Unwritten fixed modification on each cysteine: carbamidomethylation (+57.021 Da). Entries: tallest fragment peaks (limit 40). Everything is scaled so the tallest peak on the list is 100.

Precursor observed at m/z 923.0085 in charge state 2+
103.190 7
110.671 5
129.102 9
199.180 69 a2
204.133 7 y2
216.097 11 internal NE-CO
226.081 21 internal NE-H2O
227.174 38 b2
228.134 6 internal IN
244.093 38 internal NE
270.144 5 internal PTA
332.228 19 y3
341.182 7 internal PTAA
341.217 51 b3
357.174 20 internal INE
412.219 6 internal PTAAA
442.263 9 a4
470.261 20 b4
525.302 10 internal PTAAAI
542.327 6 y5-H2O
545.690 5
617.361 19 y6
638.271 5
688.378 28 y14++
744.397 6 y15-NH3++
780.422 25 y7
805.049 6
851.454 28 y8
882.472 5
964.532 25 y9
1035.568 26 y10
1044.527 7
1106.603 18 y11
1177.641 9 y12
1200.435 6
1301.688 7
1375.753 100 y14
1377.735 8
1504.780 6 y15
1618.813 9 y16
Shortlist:
1. IINEPTAAAIAYGLDKKG [near certain, 99%]
Formula: C83H137N21O26
Monoisotopic mass: 1844.0044 Da
Precursor mass error: -1.0 ppm
Explained intensity: 90%
Source protein: Heat shock-related 70 kDa protein 2 (HSPA2, P54652)
Position in protein: 173-190
Measured neutral mass: 1844.002 Da

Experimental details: Source organism: Homo sapiens. Experimental condition: material: ejaculated spermatozoa. Fragmentation = HCD.